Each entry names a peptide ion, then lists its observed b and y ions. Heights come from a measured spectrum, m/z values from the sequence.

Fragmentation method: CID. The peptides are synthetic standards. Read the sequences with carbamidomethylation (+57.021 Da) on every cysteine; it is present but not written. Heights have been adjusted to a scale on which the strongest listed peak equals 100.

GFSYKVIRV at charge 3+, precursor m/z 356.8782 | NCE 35
205.097 14 b2
243.674 5 y4²⁺
274.187 2 y2
292.129 4 b3
307.721 2 y5²⁺
341.682 4 b6²⁺
387.271 6 y3
389.253 6 y6²⁺
432.769 100 y7²⁺
476.274 2 b8²⁺
486.340 4 y4

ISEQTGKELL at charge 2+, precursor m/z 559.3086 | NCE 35
201.123 4 b2
245.186 7 y2
372.698 1 b7²⁺
374.229 3 y3
437.219 23 b8²⁺
458.225 14 b4
459.251 8 y8²⁺
493.761 100 b9²⁺
502.324 14 y4
616.294 3 b6
660.393 16 y6
744.389 8 b7
788.451 7 y7
873.431 47 b8
917.494 9 y8
986.515 43 b9
1004.526 7 y9

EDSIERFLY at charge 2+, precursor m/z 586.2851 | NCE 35
182.081 25 y1
245.077 4 b2
295.165 26 y2
332.109 2 b3
439.206 24 b7²⁺
442.234 4 y3
445.193 4 b4
464.250 3 y7²⁺
495.748 100 b8²⁺
521.764 3 y8²⁺
574.235 3 b5
598.335 15 y4
727.377 22 y5
730.337 7 b6
840.461 4 y6
877.405 29 b7
927.493 9 y7
990.489 44 b8

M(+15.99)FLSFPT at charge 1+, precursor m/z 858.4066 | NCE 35
295.111 13 b2
364.187 24 y3
408.195 37 b3
451.219 2 y4
495.227 9 b4
564.303 3 y5
642.296 100 b5
711.371 2 y6
739.348 7 b6

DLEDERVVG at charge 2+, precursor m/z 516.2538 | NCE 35
175.108 5 y2
229.118 8 b2
358.161 6 b3
402.198 5 y7²⁺
429.204 16 b7²⁺
430.277 3 y4
458.740 4 y8²⁺
473.188 7 b4
478.738 100 b8²⁺
559.320 3 y5
602.230 3 b5
674.347 14 y6
758.332 3 b6
803.389 18 y7
857.400 39 b7

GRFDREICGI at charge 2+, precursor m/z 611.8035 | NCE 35
214.130 7 b2
316.667 14 b5²⁺
349.154 21 y3
361.198 7 b3
374.195 4 y6²⁺
381.188 25 b6²⁺
437.730 21 b7²⁺
462.238 7 y4
476.225 100 b4
505.242 4 y8²⁺
517.745 29 b8²⁺
546.256 32 b9²⁺
583.293 64 y9²⁺
591.281 7 y5
632.326 7 b5
747.382 100 y6
761.369 4 b6
862.409 11 y7
1009.477 29 y8

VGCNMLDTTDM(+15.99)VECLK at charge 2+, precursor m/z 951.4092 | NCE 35
317.128 2 b3
420.228 13 y3
431.171 3 b4
549.270 24 y4
562.211 7 b5
614.265 2 y10²⁺
648.339 13 y5
675.295 17 b6
790.322 24 b7
793.349 2 y13²⁺
795.374 19 y6
873.364 18 y14²⁺
891.370 8 b8
901.875 9 y15²⁺
910.401 45 y7
992.418 4 b9
1011.449 33 y8
1107.445 12 b10
1112.496 60 y9
1227.523 100 y10
1254.480 7 b11
1340.607 59 y11
1353.548 13 b12
1471.648 12 y12
1482.591 13 b13
1585.691 8 y13
1642.622 5 b14
1755.706 7 b15